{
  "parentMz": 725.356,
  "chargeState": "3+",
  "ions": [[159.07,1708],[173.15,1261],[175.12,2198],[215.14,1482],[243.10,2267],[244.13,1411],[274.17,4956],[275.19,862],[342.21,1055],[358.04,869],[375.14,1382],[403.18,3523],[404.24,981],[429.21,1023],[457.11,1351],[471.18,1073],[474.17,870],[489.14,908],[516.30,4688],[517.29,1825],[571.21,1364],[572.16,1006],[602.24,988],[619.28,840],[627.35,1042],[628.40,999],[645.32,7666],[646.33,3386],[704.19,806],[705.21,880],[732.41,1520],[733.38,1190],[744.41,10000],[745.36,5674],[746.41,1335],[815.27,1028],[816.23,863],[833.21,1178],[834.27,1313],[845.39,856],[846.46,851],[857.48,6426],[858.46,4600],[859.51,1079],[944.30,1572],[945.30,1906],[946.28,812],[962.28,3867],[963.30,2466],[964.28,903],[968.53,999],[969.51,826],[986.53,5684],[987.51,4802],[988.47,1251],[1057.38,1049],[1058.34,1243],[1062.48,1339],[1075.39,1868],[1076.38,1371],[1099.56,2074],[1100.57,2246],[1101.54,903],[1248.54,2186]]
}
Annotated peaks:
175.12: y_1 +R
274.17: y_2 +V
403.18: y_3 +E
516.30: y_4 +L
645.32: y_5 +E
744.41: y_6 +V
857.48: y_7 +L
429.21: y_7++
986.53: y_8 +E
1099.56: y_9 +L
375.14: b_3 +QDM
474.17: b_4 +V
704.19: b_6 +DD
833.21: b_7 +E
962.28: b_8 +E
1075.39: b_9 +L
627.35: y_5-H2O
968.53: y_8-H2O
358.04: b_3-NH3
457.11: b_4-NH3
571.21: b_5-H2O
815.27: b_7-H2O
944.30: b_8-H2O
945.30: b_8-NH3
1057.38: b_9-H2O
404.24: y_3 isotope
517.29: y_4 isotope
646.33: y_5 isotope
745.36: y_6 isotope
946.28: b_8-NH3 isotope
963.30: b_8 isotope
1076.38: b_9 isotope
Possible peptides:
1. QDMVDDEELLELVELEVR (secure)
Calculated monoisotopic mass: 2173.0460 Da | Bond coverage: 14 of 17 | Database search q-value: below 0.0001 | Species: Trichodesmium erythraeum | Observed mass: 2173.046 Da

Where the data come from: Species of origin: Trichodesmium erythraeum IMS101. Digestion was done with trypsin. Instrument | Orbitrap Fusion. The fragment scans are low resolution (about ±0.5 m/z).